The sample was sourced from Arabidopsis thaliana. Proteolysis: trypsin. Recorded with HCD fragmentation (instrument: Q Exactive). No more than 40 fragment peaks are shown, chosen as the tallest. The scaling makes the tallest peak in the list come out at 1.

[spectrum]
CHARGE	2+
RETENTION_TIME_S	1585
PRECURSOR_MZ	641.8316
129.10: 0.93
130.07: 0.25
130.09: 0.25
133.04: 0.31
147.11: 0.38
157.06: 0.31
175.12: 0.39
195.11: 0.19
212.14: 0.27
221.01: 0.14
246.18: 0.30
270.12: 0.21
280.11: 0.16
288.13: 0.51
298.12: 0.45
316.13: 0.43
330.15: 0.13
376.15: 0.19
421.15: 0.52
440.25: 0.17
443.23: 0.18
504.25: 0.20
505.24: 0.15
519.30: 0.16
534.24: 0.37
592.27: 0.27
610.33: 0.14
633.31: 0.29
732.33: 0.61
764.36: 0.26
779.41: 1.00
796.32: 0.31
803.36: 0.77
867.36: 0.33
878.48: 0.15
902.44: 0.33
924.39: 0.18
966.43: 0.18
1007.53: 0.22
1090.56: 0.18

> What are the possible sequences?
KM(+15.99)EVPYC(+57.02)IVK
Assignment confidence: 99%

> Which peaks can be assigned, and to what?
129.10 is y1-H2O, 130.09 is y1-NH3, 133.04 is imm(C(cam)), 147.11 is y1, 212.14 is b2-CH4SO, 246.18 is y2, 376.15 is M(+15.99)EV internal, 421.15 is PYC(+57.02) internal, 440.25 is b4-CH4SO, 504.25 is b4, 519.30 is y4, 534.24 is PYC(+57.02)I internal, 633.31 is PYC(+57.02)IV internal, 764.36 is b6, 779.41 is y6, 878.48 is y7, 924.39 is b7, 1007.53 is y8, 1090.56 is y9-CH4SO

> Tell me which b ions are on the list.
b4, b6 and b7.

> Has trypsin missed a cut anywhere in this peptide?
Missed sites: 1, after K1.

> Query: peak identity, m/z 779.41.
m/z 779.41 represents y6, namely the last 6 residues (PYCIVK), charge 1+.

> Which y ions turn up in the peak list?
y1, y2, y4, y6, y7 and y8.